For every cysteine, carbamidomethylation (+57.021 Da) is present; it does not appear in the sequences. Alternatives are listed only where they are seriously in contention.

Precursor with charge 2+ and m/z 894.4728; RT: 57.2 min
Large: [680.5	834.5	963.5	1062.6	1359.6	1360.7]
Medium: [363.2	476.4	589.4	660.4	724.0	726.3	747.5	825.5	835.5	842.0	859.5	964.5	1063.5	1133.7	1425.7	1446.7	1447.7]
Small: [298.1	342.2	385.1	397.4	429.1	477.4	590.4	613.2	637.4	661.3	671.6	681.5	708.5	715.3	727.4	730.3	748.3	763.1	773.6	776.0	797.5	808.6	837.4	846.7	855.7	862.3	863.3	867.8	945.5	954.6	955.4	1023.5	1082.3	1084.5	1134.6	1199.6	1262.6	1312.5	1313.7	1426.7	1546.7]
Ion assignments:
- y9, 963.5
- y13, 1359.6
- y13++, 680.5
- y10, 1062.6
- y13 iso1, 1360.7
- y8, 834.5
- y9 iso1, 964.5
- y11, 1133.7
- y14, 1446.7
- y7, 747.5
- b8, 825.5
- y14++, 724.0
- y5, 589.4
- y10 iso1, 1063.5
- y8 iso1, 835.5
- y4, 476.4
- y6, 660.4
- y3, 363.2
- b7, 726.3
- y14 iso1, 1447.7
- b14, 1425.7
- y7 iso1, 748.3
- b4, 429.1
- y15++, 773.6
- y6 iso1, 661.3
- y5 iso1, 590.4
- y12, 1262.6
- b3, 342.2
- b9, 954.6
- a8, 797.5
- b14 iso1, 1426.7
- y11 iso1, 1134.6
- y9-H2O, 945.5
- y4 iso1, 477.4
- b7 iso1, 727.4
- b12, 1199.6
- b6-H2O, 637.4
- b10-H2O, 1023.5
- b9 iso1, 955.4
Top hit: LEVSPEAVESSALLTSR
ID confidence: confident
Other possibilities: n/a
Backbone bonds with an ion: 13 of 16; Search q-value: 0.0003; Protein's organism: Trypanosoma cruzi; Measured neutral mass: 1786.931 Da

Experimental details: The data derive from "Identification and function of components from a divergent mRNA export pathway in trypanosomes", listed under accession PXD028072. Taxonomy: Trypanosoma cruzi Dm28c. Sample details: strain: Dm28c; treatment: pull-down bait TcSub2. Protease used: trypsin. What were the spectra measured on? LTQ Orbitrap XL ETD. The fragment scans are low resolution (about ±0.5 m/z).